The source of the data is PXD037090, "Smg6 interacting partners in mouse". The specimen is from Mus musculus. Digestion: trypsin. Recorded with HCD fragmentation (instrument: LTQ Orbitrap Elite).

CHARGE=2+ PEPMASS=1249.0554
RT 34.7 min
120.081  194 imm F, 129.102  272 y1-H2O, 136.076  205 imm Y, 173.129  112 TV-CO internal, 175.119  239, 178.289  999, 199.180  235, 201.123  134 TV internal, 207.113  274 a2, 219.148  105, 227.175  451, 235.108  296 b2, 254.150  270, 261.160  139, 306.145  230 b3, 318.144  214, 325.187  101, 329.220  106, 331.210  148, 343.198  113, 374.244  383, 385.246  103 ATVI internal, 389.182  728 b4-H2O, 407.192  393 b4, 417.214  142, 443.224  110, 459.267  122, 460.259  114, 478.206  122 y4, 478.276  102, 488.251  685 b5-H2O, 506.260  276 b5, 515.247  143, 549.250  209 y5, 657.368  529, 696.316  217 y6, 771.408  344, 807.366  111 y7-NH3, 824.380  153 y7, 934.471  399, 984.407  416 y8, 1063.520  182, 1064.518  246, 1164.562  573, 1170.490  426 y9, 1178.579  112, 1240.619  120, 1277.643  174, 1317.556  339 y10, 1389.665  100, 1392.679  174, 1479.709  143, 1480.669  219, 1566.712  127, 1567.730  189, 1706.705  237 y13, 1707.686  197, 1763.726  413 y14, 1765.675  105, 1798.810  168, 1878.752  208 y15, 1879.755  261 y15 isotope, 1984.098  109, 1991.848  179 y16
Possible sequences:
  AYATVIDGPEYFWC(+57.02)QFADSEK, probability 99%
Formula: C115H157N25O36S; Calculated monoisotopic mass: 2496.0944 Da; Error: +0.7 ppm; Intensity explained: 46%; Bonds covered: 14 of 20; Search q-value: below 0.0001; From protein: Tudor domain-containing protein 6 (Tdrd6, P61407); Location: 1526-1546; Taxon: Mus musculus; Stretches of unproven order: A1-Y2, P9-Y11, D18-K21
Another precursor seems to contribute: ILFVGPC(+57.02)ESGKTVLANFLTESSDITEYNPTQGVR, charge 3, m/z 1248.30; its peaks: y1 175.119, b2 227.175, y3 331.210, b3 374.244, y4 459.267, y6 657.368, y7 771.408, y8 934.471, y9 1063.520, y10 1164.562, y11 1277.643, y12 1392.679, y13 1479.709